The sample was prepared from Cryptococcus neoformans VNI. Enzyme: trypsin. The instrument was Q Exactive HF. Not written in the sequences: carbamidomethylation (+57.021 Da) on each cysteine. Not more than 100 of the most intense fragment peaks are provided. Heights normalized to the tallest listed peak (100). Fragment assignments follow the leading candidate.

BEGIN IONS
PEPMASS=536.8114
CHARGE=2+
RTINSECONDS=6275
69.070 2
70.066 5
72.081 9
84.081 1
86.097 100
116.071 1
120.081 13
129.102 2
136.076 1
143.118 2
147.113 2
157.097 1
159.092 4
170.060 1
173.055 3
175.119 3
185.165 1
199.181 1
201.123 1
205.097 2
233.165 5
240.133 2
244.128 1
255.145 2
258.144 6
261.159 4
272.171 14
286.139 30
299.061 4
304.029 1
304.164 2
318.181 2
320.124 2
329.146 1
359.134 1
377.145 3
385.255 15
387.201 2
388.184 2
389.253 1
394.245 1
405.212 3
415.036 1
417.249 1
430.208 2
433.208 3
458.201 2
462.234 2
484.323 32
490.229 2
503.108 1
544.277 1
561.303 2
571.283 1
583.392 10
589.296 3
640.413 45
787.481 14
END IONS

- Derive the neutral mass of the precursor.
  Multiplying (m/z − 1.00728) by 2 gives a neutral mass of 1071.608 Da.

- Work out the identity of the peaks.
  y1 +R = 175.119; y2 +P = 272.171; y3 +L = 385.255; y4 +V = 484.323; y5 +V = 583.392; y6 +G = 640.413; y7 +F = 787.481; y7 2+ = 394.245; b2 +GD = 173.055; b3 +I = 286.139; b4 +F = 433.208; b5 +G = 490.229; b6 +V = 589.296; y2-NH3 = 255.145; b6-H2O = 571.283; a3 = 258.144; a4 = 405.212; a5 = 462.234; a6 = 561.303; internal-GV-CO = 129.102; internal-GV = 157.097; internal-FG = 205.097; internal-IF-CO = 233.165; internal-IF = 261.159; internal-FGV = 304.164; internal-IFG = 318.181; internal-IFGV = 417.249; immonium P = 70.066; immonium V = 72.081; immonium L/I = 86.097; immonium F = 120.081

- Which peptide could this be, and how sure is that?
  GDIFGVVLPR
Confidence: 0.99
Competing matches: none close

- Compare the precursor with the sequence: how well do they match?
  Referenced to the computed m/z of 536.8111, the error is +0.5 ppm.

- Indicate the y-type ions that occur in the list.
  y1, y2, y3, y4, y5, y6 and y7.

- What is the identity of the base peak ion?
  The peak at m/z 86.097 is assigned to immonium L/I, which represents the immonium ion of leucine or isoleucine.